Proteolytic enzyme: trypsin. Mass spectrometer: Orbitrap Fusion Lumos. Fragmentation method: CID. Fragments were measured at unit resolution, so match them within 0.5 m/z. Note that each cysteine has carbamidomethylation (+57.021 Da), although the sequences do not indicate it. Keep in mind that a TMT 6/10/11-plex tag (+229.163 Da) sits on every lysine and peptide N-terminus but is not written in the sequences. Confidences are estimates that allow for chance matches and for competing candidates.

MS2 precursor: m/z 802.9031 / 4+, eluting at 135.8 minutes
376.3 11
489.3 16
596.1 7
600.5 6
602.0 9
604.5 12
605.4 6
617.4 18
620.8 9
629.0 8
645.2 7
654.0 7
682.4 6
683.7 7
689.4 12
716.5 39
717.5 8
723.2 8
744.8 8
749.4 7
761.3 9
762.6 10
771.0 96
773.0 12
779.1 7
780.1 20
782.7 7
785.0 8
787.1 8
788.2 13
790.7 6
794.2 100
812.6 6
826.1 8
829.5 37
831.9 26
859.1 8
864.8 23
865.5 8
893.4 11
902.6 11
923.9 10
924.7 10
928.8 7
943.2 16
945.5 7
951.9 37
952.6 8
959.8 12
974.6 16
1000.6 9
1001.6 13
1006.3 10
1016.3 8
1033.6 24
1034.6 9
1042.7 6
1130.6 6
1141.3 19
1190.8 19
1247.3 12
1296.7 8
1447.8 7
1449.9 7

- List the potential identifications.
  GVMSPDEYHSGVNNSVYTNVLVQNSLR (0.99)

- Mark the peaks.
  716.5 y6
829.5 y7
951.9 b16²⁺
1033.6 b17²⁺
1141.3 b19²⁺
1190.8 b20²⁺
617.4 y5
943.2 b16-H2O²⁺
489.3 y4
1247.3 b21²⁺
604.5 b4
902.6 b15²⁺
717.5 y6 isotope
744.8 b12²⁺
1296.7 b22²⁺
859.1 b14²⁺
654.0 y11²⁺
928.8 y8
945.5 b7
600.5 y5-NH3
1042.7 y9
812.6 y7-NH3
605.4 b4 isotope

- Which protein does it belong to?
  Protein-glucosylgalactosylhydroxylysine glucosidase (PGGHG, Q32M88), residues 424 to 450.

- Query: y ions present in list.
  y4, y5, y6, y7, y8, y9 and y11.